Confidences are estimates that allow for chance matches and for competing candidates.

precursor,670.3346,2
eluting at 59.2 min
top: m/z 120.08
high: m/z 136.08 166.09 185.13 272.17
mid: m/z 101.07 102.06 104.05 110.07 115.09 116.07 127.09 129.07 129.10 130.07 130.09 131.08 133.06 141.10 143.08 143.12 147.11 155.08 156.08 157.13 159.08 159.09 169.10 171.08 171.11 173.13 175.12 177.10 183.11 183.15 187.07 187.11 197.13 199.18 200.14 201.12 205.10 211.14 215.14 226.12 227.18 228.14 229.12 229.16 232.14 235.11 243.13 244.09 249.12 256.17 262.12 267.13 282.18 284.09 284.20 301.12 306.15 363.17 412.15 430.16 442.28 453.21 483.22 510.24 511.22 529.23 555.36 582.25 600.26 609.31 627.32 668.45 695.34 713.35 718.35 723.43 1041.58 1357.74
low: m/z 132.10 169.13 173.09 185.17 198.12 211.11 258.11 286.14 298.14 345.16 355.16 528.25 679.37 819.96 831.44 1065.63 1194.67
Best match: EGDQVALVGFGTF
Certainty: secure, 99%
Other possibilities: n/a
Elemental formula: C61H90N14O20
Explained intensity: 37%
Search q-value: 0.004
Specificity: one end was not made by the enzyme
Ions assigned:
- 101.07: imm. Q
- 102.06: a1
- 120.08: imm. F
- 159.08: a2
- 166.09: y1
- 187.07: b2
- 249.12: y2-H2O
- 262.12: internal-GFG
- 267.13: y2
- 284.09: b3-H2O
- 284.20: internal-VAL
- 301.12: internal-GDQ
- 306.15: y3-H2O
- 363.17: internal-GFGT
- 412.15: b4-H2O
- 430.16: b4
- 453.21: y4-H2O
- 510.24: y5-H2O
- 511.22: b5-H2O
- 528.25: y5
- 529.23: b5
- 582.25: b6-H2O
- 600.26: b6
- 609.31: y6-H2O
- 627.32: y6
- 695.34: b7-H2O
- 713.35: b7

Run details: enzyme=trypsin. Peptides were fragmented with HCD and the spectra were recorded on Orbitrap Exploris 480.